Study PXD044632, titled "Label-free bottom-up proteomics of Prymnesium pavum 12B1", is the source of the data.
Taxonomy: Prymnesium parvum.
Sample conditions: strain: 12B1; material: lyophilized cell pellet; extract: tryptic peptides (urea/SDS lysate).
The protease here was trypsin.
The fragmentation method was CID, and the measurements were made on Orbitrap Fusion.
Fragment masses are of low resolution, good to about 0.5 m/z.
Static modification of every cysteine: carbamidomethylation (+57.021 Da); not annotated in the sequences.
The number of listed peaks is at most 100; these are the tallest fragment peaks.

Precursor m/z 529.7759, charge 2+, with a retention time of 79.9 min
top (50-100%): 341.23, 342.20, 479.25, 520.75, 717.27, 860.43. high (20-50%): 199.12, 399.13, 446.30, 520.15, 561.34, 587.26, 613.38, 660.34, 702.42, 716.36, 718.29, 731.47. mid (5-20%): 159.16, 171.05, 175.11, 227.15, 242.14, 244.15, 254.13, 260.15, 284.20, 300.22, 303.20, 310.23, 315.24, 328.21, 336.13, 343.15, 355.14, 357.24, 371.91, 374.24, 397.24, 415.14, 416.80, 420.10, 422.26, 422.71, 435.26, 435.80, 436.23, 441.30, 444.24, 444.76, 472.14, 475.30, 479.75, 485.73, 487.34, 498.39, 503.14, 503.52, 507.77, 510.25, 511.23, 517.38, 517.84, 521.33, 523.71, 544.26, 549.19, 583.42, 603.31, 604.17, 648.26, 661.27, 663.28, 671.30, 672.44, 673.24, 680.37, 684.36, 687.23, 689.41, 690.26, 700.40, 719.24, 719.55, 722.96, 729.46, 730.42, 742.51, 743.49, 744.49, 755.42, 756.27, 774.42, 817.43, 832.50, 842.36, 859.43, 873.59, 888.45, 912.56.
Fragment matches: y2 +LK = 260.15, y3 +W = 446.30, y4 +D = 561.34, y5 +V = 660.34, y6 +A = 731.47, y7 +E = 860.43, y8²⁺ +P = 479.25, b2 +TP = 199.12, b3 +E = 328.21, b4 +A = 399.13, b5 +V = 498.39, b6 +D = 613.38, b8 +WL = 912.56, y2-H2O = 242.14, y4-NH3 = 544.26, b3-H2O = 310.23, a2 = 171.05, a3 = 300.22, prec-H2O²⁺ = 520.75, imm(W) = 159.16, y5 13C = 661.27
Best candidate: TPEAVDWLK, secure, 99%
Modified residues: none
Chemical formula: C49H75N11O15
Mass error: -6.8 ppm
Explained intensity: 37%
Bond coverage: 8 of 8
Protein match: Enkurin domain-containing protein (AB1Y20_005876, A0AB34J0T0)
Residues the ladder does not order: none